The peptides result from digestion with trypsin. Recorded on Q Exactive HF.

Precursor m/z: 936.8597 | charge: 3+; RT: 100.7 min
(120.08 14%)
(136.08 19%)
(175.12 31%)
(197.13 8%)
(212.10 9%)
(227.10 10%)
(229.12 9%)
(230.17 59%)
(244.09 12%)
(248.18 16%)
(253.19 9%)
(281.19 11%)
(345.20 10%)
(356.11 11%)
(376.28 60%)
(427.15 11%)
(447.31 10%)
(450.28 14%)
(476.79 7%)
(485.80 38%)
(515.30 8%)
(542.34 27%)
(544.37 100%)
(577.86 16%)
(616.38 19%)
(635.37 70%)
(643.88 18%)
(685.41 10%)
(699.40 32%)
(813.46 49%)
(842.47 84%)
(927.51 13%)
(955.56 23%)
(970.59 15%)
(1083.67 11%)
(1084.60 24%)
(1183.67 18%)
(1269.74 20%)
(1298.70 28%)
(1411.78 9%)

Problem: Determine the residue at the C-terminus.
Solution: Residue: arginine (R).

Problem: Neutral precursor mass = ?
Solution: 2807.557 Da, found by subtracting 1.00728 from the m/z and multiplying the difference by 3.

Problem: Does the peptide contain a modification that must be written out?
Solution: Modified: yes (a TMT 6/10/11-plex tag on the N-terminus).

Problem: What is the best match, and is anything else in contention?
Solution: [TMT6plex]-RDAILTALADQLDVEIPESLLQR, 99%

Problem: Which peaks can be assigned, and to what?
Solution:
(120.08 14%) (unassigned)
(136.08 19%) (unassigned)
(175.12 31%) (y1)
(197.13 8%) (unassigned)
(212.10 9%) (unassigned)
(227.10 10%) (internal-PE)
(229.12 9%) (internal-LD)
(230.17 59%) (whole tag)
(244.09 12%) (internal-DQ)
(248.18 16%) (unassigned)
(253.19 9%) (unassigned)
(281.19 11%) (unassigned)
(345.20 10%) (unassigned)
(356.11 11%) (unassigned)
(376.28 60%) (unassigned)
(427.15 11%) (unassigned)
(447.31 10%) (unassigned)
(450.28 14%) (b6²⁺)
(476.79 7%) (b7-H2O²⁺)
(485.80 38%) (b7²⁺)
(515.30 8%) (unassigned)
(542.34 27%) (b8²⁺)
(544.37 100%) (unassigned)
(577.86 16%) (b9²⁺)
(616.38 19%) (y5)
(635.37 70%) (b10²⁺)
(643.88 18%) (unassigned)
(685.41 10%) (unassigned)
(699.40 32%) (b11²⁺)
(813.46 49%) (b13²⁺)
(842.47 84%) (y7)
(927.51 13%) (b15²⁺)
(955.56 23%) (y8)
(970.59 15%) (b7)
(1083.67 11%) (b8)
(1084.60 24%) (y9)
(1183.67 18%) (y10)
(1269.74 20%) (b10)
(1298.70 28%) (y11)
(1411.78 9%) (y12)

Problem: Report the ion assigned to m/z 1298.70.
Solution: The ion at m/z 1298.70 is y11, corresponding to the last 11 residues (DVEIPESLLQR), charge 1+.